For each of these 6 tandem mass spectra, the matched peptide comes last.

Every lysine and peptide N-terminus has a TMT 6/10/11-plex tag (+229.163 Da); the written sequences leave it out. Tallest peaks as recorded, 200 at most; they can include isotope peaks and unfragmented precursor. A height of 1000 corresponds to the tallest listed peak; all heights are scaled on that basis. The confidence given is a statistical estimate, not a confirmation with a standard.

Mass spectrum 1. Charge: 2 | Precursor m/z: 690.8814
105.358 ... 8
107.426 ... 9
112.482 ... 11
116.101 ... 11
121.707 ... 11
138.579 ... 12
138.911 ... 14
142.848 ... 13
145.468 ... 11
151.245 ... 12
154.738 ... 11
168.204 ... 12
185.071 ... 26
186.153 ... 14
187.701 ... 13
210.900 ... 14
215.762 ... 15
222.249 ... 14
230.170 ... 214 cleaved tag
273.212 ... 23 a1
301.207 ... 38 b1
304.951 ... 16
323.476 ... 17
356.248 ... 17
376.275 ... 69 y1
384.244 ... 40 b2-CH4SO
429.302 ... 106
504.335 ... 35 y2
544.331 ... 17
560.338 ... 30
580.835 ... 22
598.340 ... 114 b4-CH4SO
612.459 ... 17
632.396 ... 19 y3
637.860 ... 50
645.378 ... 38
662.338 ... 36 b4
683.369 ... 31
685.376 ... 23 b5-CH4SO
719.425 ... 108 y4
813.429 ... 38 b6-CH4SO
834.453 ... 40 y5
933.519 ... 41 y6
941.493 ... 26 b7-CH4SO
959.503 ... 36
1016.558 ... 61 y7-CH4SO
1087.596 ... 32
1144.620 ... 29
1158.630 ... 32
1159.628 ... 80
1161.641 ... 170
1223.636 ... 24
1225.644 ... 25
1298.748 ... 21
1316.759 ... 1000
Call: AM[Oxidation]VDSQQK
Confidence in the match: 0.90
PTMs: oxidation on M2 | Precursor error: -0.1 ppm | Observed mass: 1379.748 Da | Residues the ladder does not order: none

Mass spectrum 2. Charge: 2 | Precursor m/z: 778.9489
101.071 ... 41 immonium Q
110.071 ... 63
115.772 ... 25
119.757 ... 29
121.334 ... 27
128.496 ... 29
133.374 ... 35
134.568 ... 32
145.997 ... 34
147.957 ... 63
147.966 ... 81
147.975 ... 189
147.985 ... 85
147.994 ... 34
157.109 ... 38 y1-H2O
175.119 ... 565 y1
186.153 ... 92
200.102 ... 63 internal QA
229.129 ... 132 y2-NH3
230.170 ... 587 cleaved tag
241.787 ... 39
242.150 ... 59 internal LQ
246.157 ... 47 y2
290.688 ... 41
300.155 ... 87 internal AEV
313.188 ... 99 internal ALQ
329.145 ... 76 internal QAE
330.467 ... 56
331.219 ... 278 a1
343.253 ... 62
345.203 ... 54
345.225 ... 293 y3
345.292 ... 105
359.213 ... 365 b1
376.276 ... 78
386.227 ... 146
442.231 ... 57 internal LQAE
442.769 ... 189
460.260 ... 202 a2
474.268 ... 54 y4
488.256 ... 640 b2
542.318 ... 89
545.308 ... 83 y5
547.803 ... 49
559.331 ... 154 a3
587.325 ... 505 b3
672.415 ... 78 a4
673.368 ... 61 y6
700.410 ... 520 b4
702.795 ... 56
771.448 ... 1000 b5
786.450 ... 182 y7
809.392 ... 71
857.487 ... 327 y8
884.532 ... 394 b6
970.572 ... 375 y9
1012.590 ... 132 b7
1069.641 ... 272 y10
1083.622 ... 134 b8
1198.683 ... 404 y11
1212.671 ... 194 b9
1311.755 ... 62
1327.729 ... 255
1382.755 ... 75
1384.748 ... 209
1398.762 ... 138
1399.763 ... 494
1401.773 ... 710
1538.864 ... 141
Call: EEVLALQAEVAR
Confidence in the match: 0.99
PTMs: only the fixed ones | Precursor error: +3.8 ppm | Observed mass: 1555.883 Da | Residues the ladder does not order: none

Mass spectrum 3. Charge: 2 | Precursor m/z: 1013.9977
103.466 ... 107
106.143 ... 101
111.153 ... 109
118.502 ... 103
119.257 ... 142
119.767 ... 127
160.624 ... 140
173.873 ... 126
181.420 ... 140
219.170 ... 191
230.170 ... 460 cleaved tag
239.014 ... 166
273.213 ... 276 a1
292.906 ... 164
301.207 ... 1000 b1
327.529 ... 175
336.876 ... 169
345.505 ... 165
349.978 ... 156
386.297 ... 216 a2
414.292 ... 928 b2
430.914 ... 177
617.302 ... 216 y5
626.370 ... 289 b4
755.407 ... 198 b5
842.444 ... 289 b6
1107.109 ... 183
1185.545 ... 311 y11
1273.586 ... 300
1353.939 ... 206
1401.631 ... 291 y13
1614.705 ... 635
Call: ALPDESPPSSAEQGEQR
Confidence in the match: 0.90
PTMs: only the fixed ones | Precursor error: +0.1 ppm | Observed mass: 2025.981 Da | Residues the ladder does not order: P3-D4, P7-E12, Q13-R17

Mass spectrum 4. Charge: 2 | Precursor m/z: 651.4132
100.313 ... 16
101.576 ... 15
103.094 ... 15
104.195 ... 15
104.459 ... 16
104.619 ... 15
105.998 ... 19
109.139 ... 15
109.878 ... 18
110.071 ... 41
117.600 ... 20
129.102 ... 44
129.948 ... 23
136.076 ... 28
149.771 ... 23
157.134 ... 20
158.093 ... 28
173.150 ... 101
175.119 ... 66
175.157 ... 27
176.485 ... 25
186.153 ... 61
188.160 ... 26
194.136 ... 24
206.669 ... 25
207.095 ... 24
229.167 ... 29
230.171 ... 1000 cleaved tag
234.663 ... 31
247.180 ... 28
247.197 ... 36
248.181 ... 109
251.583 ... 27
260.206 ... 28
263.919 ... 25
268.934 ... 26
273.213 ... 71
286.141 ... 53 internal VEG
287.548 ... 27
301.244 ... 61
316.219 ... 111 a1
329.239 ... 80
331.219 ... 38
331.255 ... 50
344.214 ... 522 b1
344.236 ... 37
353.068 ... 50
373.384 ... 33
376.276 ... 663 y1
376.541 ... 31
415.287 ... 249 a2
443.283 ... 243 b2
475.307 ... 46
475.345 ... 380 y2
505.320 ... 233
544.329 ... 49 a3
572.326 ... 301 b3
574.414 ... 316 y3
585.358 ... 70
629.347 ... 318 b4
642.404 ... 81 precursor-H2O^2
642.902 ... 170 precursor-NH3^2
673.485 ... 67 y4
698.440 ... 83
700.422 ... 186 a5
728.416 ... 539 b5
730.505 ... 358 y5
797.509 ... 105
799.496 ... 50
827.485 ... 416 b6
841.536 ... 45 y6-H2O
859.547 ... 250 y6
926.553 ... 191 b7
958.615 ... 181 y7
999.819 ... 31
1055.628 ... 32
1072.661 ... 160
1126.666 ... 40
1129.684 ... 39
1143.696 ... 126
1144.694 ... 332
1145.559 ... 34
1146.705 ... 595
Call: NVEGVVVK
Confidence in the match: 0.99
PTMs: only the fixed ones | Precursor error: -0.1 ppm | Observed mass: 1300.812 Da | Residues the ladder does not order: none

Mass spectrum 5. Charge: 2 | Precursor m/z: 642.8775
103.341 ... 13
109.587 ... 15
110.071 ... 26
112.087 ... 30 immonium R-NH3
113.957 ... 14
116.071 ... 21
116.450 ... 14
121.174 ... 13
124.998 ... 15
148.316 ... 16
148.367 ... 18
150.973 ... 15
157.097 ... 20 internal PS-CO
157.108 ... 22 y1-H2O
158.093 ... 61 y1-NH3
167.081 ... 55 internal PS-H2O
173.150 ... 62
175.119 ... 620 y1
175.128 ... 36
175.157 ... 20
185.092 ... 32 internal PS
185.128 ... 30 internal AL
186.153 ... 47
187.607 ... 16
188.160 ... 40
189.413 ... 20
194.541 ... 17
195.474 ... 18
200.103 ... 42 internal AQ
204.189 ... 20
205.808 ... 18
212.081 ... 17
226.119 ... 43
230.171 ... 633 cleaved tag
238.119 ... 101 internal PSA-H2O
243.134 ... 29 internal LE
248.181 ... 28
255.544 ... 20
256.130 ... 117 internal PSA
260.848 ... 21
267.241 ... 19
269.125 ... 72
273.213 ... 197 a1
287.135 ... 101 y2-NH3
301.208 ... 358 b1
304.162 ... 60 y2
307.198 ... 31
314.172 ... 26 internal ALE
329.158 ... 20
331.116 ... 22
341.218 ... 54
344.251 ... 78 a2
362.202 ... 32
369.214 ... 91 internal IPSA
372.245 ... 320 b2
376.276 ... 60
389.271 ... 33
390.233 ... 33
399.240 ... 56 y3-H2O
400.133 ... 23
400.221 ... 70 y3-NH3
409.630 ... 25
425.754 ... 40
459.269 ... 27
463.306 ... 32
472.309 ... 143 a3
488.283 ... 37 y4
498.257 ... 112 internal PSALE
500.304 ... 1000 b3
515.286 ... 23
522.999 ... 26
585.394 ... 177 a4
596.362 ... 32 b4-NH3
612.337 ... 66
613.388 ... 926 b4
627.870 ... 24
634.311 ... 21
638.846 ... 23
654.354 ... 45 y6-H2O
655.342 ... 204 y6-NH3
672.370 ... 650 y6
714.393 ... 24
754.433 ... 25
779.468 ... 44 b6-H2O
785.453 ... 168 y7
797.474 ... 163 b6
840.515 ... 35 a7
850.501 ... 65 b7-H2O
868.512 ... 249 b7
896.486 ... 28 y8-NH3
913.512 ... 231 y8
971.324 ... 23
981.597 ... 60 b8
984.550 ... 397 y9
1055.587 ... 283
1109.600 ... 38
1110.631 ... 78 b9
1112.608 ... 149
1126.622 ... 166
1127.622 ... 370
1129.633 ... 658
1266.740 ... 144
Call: AAQIPSALER
Confidence in the match: 0.99
PTMs: only the fixed ones | Precursor error: +0.3 ppm | Observed mass: 1283.740 Da | Residues the ladder does not order: P5-S6

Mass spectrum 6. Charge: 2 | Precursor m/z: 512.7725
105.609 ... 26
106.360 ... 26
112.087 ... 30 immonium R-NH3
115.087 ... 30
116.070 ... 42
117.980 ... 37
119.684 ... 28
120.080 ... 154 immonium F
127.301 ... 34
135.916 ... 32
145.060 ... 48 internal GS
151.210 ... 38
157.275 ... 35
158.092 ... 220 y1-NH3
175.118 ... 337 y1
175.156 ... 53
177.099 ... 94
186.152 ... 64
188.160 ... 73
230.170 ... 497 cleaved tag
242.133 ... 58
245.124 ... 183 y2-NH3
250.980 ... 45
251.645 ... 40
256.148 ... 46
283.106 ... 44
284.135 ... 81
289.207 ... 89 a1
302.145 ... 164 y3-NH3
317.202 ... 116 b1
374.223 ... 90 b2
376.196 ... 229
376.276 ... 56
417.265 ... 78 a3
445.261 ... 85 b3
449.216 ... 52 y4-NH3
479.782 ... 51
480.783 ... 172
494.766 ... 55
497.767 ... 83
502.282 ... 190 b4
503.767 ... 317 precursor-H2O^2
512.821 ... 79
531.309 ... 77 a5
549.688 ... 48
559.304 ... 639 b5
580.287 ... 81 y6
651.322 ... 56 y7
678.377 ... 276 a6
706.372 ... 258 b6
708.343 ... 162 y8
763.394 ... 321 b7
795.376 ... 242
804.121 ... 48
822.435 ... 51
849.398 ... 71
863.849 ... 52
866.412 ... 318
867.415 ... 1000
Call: SGAGGFGSR
Confidence in the match: 0.99
PTMs: only the fixed ones | Precursor error: +0.4 ppm | Observed mass: 1023.530 Da | Residues the ladder does not order: none

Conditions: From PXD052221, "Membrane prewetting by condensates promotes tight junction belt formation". The sample material stems from Canis lupus familiaris. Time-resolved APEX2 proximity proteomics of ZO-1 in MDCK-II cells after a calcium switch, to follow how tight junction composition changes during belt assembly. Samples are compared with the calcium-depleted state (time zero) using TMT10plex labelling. Enzymatic digestion was performed using trypsin. Mass spectrometer used: Orbitrap Fusion Lumos.